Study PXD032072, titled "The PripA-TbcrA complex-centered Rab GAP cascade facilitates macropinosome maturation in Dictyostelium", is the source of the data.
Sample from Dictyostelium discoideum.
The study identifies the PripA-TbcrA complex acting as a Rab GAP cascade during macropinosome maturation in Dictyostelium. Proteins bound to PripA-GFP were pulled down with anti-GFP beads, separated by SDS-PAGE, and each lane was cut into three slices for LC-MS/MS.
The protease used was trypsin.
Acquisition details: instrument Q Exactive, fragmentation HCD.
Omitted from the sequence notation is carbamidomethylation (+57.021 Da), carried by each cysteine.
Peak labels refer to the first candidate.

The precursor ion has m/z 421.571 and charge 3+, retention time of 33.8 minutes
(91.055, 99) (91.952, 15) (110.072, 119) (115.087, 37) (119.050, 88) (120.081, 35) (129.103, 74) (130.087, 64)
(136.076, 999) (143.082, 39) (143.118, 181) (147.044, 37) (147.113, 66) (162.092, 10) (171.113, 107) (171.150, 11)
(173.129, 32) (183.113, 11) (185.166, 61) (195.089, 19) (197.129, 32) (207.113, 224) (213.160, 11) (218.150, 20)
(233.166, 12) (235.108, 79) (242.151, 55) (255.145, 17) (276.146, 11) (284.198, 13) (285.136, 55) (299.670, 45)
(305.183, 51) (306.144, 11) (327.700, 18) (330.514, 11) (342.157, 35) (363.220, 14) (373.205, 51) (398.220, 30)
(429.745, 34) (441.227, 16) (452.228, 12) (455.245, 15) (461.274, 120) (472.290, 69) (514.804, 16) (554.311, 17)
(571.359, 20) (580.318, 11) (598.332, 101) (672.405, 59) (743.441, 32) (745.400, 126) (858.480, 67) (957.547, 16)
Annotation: 136.076: imm. Y | 207.113: a2+ | 143.118: int AV-CO | 745.400: y7+ | 461.274: y5+ | 110.072: imm. H | 171.113: int AV | 598.332: y6+ | 235.108: b2+ | 129.103: y1-H2O+ | 858.480: y8+ | 147.113: y1+ | 130.087: y1-NH3+ | 185.166: int VI-CO | 242.151: int AAV | 285.136: int FH | 373.205: y7++ | 305.183: y3+ | 299.670: y6++ | 143.082: int AA | 115.087: int AA-CO | 120.081: imm. F | 342.157: int FHG | 429.745: y8++ | 398.220: int IFH | 218.150: y2+ | 195.089: int HG | 514.804: y10++ | 957.547: y9+ | 441.227: int FHGV | 455.245: int IFHG | 284.198: int AVI | 580.318: y6-H2O+ | 306.144: b3+ | 213.160: int VI
Ranked matches:
#1 YAAVIFHGVSAK	very high
Mods: none; Chemical formula: C60H91N15O15; Share of listed intensity explained: 83%; Bonds covered: 9 of 11; Protein: Large ribosomal subunit protein eL32 (rpl32, Q55AB5); Protein's organism: Dictyostelium discoideum; Precursor neutral mass: 1261.691 Da; Residues whose order the peaks leave open: Y1-A2, G8-V9